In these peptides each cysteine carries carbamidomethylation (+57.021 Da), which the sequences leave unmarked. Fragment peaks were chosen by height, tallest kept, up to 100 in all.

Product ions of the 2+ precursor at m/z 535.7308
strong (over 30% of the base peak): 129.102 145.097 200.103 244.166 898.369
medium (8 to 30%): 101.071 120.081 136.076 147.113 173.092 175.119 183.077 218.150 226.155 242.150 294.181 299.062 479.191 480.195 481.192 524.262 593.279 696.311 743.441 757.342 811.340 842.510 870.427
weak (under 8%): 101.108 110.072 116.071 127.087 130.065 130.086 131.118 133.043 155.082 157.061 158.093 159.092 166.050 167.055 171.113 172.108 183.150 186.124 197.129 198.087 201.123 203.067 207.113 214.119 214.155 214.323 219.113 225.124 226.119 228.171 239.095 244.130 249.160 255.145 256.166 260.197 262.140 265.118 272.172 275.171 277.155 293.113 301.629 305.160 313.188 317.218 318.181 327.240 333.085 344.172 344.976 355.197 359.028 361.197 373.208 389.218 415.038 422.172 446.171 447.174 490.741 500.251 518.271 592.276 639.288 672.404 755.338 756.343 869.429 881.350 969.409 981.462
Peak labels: 175.119 y1, 361.197 y2, 524.262 y3, 639.288 y4, 696.311 y5, 811.340 y6, 898.369 y7, 969.409 y8, 173.092 b2, 158.093 y1-NH3, 344.172 y2-NH3, 881.350 y7-NH3, 155.082 b2-H2O, 145.097 a2, 136.076 imm(Y), 159.092 imm(W)
Peptide candidates:
- TASDGDYWR: firm
Calculated monoisotopic mass: 1069.4465 Da; Precursor mass error: +0.5 ppm; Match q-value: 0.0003

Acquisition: Sample organism: Xenopus laevis. Experimental condition: material: calvaria bone (frontoparietal); time: stage NF60 (metamorphic tadpole). The sample was digested using trypsin. The instrument was Q Exactive HF-X, and the fragmentation method was HCD.